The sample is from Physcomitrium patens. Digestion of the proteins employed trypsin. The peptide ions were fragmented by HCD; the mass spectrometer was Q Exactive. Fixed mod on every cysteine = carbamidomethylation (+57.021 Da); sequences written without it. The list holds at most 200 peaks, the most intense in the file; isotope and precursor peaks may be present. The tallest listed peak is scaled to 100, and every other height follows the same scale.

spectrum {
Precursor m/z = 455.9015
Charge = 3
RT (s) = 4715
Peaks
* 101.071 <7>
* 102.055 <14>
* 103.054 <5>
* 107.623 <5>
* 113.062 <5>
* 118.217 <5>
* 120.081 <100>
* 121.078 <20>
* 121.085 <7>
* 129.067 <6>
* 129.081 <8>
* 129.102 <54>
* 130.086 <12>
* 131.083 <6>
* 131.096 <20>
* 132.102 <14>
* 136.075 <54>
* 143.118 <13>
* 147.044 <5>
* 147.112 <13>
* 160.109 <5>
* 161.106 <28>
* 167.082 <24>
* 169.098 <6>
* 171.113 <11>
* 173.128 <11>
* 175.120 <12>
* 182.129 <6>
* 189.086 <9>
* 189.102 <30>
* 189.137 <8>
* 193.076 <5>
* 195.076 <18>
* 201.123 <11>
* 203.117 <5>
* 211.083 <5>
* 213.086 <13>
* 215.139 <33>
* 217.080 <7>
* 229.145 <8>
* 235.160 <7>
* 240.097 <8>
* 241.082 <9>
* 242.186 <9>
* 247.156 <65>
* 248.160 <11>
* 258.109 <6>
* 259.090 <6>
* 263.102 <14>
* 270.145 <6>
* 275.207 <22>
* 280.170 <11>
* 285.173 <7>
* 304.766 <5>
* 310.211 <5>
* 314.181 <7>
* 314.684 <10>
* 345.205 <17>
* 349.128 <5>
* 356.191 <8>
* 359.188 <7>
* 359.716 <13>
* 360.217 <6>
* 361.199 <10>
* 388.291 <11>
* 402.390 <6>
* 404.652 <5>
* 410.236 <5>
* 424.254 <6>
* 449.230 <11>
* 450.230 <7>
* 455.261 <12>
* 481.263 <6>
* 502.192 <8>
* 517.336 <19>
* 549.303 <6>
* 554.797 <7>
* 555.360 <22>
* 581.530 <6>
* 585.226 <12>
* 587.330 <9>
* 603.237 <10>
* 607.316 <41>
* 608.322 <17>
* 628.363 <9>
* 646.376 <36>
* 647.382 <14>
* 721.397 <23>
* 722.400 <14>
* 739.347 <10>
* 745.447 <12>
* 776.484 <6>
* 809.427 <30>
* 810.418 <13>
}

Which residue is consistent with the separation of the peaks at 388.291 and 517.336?
Subtraction gives 129.045, which matches the residue mass of glutamate (E) (129.043).

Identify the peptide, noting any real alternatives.
QEFDTVEEIKK
P(correct): 99%

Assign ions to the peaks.
a1	101.071
imm. E	102.055
imm. F	120.081
imm. F 13C	121.085
y1-H2O	129.102
y1-NH3	130.086
y1	147.112
b2-H2O	240.097
b2-NH3	241.082
b2	258.109
y2	275.207
y5-H2O 2+	314.684
y3	388.291
y8 2+	481.263
b4-H2O	502.192
y4	517.336
y9 2+	554.797
b5-H2O	603.237
y5-H2O	628.363
y5	646.376
y5 13C	647.382
y6	745.447

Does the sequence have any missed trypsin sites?
Yes, 1: after K10.